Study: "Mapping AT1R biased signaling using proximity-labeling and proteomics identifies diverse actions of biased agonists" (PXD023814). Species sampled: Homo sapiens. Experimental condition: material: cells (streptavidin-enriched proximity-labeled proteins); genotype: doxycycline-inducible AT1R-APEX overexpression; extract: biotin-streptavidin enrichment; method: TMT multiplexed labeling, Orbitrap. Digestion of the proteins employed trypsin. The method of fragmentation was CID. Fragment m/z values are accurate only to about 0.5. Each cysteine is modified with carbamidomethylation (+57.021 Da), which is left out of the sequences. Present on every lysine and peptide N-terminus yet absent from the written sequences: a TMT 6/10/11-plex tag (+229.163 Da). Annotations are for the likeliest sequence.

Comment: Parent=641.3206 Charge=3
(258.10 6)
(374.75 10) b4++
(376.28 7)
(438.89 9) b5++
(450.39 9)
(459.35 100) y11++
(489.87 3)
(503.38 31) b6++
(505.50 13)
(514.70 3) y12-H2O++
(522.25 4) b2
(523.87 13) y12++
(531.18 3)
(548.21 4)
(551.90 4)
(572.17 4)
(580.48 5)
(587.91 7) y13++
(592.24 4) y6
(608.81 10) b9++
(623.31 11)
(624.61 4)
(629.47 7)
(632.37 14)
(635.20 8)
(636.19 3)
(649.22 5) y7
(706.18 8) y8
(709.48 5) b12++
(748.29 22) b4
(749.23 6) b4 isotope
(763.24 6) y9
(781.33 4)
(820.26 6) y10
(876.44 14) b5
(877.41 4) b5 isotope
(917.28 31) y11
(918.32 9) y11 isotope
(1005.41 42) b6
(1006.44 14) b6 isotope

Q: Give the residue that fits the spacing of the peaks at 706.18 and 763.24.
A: The separation is 57.06, consistent with glycine (G) at residue mass 57.02.

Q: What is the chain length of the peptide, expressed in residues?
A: Its length is 17 residues.

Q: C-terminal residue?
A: Arginine (R).

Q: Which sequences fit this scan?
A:
1. YELLQEPGGGGSGGESR (confidence 0.99)

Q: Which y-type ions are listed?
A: y6, y7, y8, y9, y10, y11, y12 and y13.

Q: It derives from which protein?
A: Protocadherin-7 (PCDH7, O60245), residues 180 to 196.

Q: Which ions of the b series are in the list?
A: b2, b4, b5, b6, b9 and b12.

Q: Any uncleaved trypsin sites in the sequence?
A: Count: 0.